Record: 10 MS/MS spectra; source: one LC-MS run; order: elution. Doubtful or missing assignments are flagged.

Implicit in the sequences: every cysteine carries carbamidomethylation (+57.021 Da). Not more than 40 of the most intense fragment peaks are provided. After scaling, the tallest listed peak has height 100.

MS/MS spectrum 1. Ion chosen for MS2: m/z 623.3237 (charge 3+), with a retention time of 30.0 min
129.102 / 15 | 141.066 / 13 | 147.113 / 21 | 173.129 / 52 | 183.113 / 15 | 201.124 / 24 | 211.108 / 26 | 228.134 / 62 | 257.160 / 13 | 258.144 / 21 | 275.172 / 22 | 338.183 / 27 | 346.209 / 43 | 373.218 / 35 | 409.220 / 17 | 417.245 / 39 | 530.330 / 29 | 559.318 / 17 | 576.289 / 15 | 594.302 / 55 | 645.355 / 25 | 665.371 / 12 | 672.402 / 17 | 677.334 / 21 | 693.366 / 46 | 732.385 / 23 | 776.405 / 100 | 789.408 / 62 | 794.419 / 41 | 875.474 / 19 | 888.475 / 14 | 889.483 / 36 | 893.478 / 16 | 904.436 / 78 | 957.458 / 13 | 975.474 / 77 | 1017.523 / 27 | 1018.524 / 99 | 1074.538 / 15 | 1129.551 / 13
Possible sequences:
1) SIHAGQVTVADGSDLAAQK - firm, 99%
Modifications: none
Bond coverage: 16 of 18
Precursor neutral mass: 1866.949 Da
Fragment assignments:
129.102 → y1-H2O
147.113 → y1
173.129 → a2
183.113 → b2-H2O
201.124 → b2
257.160 → y2-H2O
258.144 → y2-NH3
275.172 → y2
338.183 → b3
346.209 → y3
409.220 → b4
417.245 → y4
530.330 → y5
576.289 → b6-H2O
594.302 → b6
645.355 → y6
665.371 → a7
693.366 → b7
732.385 → y7
776.405 → b8-H2O
789.408 → y8
794.419 → b8
875.474 → b9-H2O
893.478 → b9
904.436 → y9
957.458 → y10-H2O
975.474 → y10
1074.538 → y11
Another precursor seems to contribute: VQETDLSVPTR [z=2] - b2 228.134, y3 373.218, y5 559.318, y6 672.402, y8 888.475, y9 1017.523

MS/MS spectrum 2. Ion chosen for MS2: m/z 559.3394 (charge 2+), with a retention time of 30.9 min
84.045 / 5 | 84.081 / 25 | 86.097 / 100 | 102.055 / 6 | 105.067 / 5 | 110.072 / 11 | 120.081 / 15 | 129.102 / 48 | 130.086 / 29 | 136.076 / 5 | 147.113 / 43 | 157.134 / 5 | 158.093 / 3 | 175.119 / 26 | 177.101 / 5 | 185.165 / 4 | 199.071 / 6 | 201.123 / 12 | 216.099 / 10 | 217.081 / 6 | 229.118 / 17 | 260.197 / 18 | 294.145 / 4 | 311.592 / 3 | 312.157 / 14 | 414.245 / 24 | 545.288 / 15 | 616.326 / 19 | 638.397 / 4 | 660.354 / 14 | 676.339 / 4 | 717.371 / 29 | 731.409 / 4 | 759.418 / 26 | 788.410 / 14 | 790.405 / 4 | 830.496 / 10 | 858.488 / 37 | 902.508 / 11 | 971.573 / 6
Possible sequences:
1) FRDQIVVIK - good, 95%
Modifications: none
Bond coverage: 4 of 8
Precursor neutral mass: 1116.664 Da
Fragment assignments:
84.045 → immonium Q-NH3
84.081 → immonium K-NH3
86.097 → immonium L/I
120.081 → immonium F
129.102 → y1-H2O
130.086 → y1-NH3
147.113 → y1
260.197 → y2
660.354 → b5
759.418 → b6
830.496 → a7
858.488 → b7
971.573 → b8

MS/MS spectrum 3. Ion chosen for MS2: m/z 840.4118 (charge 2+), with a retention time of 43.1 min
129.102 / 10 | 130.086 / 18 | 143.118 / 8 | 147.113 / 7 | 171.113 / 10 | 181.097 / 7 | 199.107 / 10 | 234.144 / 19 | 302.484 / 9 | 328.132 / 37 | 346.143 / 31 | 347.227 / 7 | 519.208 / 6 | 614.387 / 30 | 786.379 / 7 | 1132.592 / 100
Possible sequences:
1) TTPTM(+15.99)PEYEPVALSK - good, 90%
Modifications: oxidation on M5
Bond coverage: 5 of 14
Precursor neutral mass: 1678.809 Da
Fragment assignments:
129.102 → y1-H2O
130.086 → y1-NH3
143.118 → VA-CO internal
147.113 → y1
171.113 → VA internal
181.097 → TP-H2O internal
199.107 → TP internal
234.144 → y2
328.132 → PTM(+15.99)-H2O internal
346.143 → PTM(+15.99) internal
347.227 → y3
519.208 → PEYE internal
614.387 → y6
1132.592 → y10

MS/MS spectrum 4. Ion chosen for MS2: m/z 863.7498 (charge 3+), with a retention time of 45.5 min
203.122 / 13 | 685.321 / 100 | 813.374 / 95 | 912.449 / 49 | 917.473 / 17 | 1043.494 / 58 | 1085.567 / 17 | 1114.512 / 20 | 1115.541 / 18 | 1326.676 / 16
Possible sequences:
1) GTTSSVLRDPATGTMAMVQGGQMHR - good, 90%
Modifications: none
Bond coverage: 7 of 24
Precursor neutral mass: 2588.228 Da
Fragment assignments:
685.321 → y6
813.374 → y7
912.449 → y8
917.473 → b9
1043.494 → y9
1085.567 → b11
1114.512 → y10
1326.676 → b14-H2O

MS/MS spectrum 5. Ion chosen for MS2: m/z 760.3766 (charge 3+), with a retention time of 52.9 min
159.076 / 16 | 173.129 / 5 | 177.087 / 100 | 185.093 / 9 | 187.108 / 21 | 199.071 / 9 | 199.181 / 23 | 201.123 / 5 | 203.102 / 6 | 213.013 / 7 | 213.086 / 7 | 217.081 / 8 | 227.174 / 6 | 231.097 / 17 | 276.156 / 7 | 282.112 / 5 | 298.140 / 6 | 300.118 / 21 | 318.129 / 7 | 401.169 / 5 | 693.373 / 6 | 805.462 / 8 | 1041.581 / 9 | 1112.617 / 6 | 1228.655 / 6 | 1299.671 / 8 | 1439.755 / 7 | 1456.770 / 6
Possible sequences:
1) LIDNHVLHVADASATTDTEVSA - good, 90%
Modifications: none
Bond coverage: 8 of 21
Precursor neutral mass: 2278.108 Da
Fragment assignments:
159.076 → y2-H2O
177.087 → y2
185.093 → TT-H2O internal
187.108 → VS internal
199.071 → TD-H2O internal
199.181 → a2
203.102 → TT internal
213.086 → TE-H2O internal
217.081 → TD internal
227.174 → b2
231.097 → TE internal
276.156 → y3
300.118 → TTD-H2O internal
318.129 → TTD internal
693.373 → b13^2+
805.462 → b7
1041.581 → b9
1112.617 → b10
1439.755 → b14-NH3
1456.770 → b14

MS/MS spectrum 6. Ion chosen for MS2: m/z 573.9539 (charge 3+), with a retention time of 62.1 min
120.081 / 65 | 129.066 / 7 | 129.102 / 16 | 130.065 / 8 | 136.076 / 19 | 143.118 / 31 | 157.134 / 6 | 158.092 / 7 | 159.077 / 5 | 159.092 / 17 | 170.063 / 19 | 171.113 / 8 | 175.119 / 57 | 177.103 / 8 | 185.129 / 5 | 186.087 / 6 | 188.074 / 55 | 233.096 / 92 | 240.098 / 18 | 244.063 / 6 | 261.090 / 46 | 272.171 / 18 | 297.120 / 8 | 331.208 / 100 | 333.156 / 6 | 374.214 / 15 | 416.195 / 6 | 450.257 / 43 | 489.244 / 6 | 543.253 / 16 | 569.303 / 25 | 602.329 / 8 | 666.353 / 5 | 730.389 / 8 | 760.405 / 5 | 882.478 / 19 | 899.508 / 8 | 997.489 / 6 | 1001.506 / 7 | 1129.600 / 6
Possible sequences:
1) MEQGFLDPSRLDGVR - good, 90%
Modifications: none
Bond coverage: 5 of 14
Precursor neutral mass: 1718.840 Da
Fragment assignments:
120.081 → immonium F
158.092 → y1-NH3
175.119 → y1
186.087 → QG internal
233.096 → a2
261.090 → b2
331.208 → y3
333.156 → QGF internal
450.257 → y8^2+
569.303 → PSRLD internal
666.353 → y12^2+
730.389 → y13^2+
882.478 → y8-NH3
899.508 → y8

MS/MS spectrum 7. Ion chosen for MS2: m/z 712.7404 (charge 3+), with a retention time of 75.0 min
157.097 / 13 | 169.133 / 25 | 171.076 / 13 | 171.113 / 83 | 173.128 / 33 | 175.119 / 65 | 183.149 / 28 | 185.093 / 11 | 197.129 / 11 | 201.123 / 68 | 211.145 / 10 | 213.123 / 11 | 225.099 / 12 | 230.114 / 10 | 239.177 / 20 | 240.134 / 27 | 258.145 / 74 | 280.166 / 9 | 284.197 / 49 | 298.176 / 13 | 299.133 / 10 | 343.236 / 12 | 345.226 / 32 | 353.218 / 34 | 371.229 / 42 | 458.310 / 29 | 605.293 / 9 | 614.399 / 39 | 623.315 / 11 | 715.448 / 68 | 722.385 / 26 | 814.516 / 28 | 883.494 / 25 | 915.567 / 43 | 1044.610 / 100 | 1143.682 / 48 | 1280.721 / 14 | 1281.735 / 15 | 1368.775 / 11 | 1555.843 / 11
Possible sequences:
1) LGLSPLSTSHVETVTGVLAVR - firm, 99%
Modifications: none
Bond coverage: 14 of 20
Precursor neutral mass: 2135.199 Da
Fragment assignments:
157.097 → GV internal
171.113 → b2
173.128 → LS-CO internal
175.119 → y1
183.149 → PL-CO internal
185.093 → SP internal
201.123 → LS internal
211.145 → PL internal
225.099 → SH internal
240.134 → GLS-H2O internal
258.145 → GLS internal
280.166 → LSP-H2O internal
284.197 → b3
298.176 → LSP internal
343.236 → a4
345.226 → y3
353.218 → b4-H2O
371.229 → b4
458.310 → y4
614.399 → y6
623.315 → PLSTSH internal
715.448 → y7
814.516 → y8
883.494 → y17^2+
915.567 → y9
1044.610 → y10
1143.682 → y11
1280.721 → y12
1281.735 → y12 M+1
1555.843 → y15

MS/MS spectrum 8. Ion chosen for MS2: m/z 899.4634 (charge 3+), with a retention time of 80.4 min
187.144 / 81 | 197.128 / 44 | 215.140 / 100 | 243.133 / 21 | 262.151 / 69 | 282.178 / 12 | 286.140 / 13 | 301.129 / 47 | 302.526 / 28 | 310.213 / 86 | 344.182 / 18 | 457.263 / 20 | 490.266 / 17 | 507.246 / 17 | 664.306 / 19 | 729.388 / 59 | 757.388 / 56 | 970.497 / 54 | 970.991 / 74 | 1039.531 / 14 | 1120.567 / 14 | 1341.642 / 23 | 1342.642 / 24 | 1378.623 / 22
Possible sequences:
1) ITLEYHPIAILDRFSQGTEYSSR - tentative, 60%
Precursor neutral mass: 2695.368 Da
Fragment assignments:
187.144 → a2
197.128 → b2-H2O
215.140 → b2
243.133 → LE internal
262.151 → y2
301.129 → YH internal
310.213 → b3-H2O
344.182 → TLE internal
457.263 → b4
507.246 → TLEY internal
757.388 → b6
970.497 → y17^2+
970.991 → y17^2+ M+1
1120.567 → y19^2+

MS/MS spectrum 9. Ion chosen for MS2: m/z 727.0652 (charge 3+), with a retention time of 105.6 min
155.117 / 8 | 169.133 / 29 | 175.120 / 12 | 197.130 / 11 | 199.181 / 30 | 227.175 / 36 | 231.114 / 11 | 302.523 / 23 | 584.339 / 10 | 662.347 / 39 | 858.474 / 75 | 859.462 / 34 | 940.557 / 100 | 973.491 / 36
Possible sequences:
1) LLILDEPLEAVDPVSGETIR - good, 90%
Modifications: none
Bond coverage: 5 of 19
Precursor neutral mass: 2178.174 Da
Fragment assignments:
169.133 → PV-CO internal
175.120 → y1
197.130 → PV internal
199.181 → a2
227.175 → b2
662.347 → y6
858.474 → y8
973.491 → y9

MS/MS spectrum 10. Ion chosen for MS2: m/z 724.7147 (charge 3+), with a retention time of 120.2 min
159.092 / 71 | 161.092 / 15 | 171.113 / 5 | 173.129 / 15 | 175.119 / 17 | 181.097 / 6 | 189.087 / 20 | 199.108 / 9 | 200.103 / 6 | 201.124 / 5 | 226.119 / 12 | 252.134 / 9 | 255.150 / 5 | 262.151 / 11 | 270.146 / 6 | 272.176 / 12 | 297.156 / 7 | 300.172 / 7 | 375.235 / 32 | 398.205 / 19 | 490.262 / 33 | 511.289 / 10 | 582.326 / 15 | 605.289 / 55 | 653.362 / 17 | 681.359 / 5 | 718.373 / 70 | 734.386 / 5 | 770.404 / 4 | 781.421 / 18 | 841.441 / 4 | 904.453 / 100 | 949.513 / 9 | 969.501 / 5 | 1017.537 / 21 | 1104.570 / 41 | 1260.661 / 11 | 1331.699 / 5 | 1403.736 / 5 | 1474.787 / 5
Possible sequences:
1) STPTAQLAAAGVSIWLDDLSR - firm, 99%
Modifications: none
Bond coverage: 14 of 20
Precursor neutral mass: 2171.122 Da
Fragment assignments:
159.092 → immonium W
161.092 → a2
171.113 → TP-CO internal
173.129 → SI-CO internal
175.119 → y1
181.097 → TP-H2O internal
189.087 → b2
199.108 → TP internal
200.103 → AQ internal
201.124 → SI internal
252.134 → PTA-H2O internal
262.151 → y2
270.146 → PTA internal
272.176 → IW-CO internal
300.172 → IW internal
375.235 → y3
398.205 → PTAQ internal
490.262 → y4
511.289 → PTAQL internal
582.326 → PTAQLA internal
605.289 → y5
681.359 → b7-H2O
718.373 → y6
770.404 → b8
841.441 → b9
904.453 → y7
969.501 → b11
1017.537 → y8
1104.570 → y9
1260.661 → y11
1331.699 → y12

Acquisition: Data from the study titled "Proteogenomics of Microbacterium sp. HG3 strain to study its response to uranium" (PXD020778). The specimen is from Microbacterium sp. Sample conditions: strain: HG3. The digesting enzyme was trypsin. The mass spectrometer was Q Exactive HF.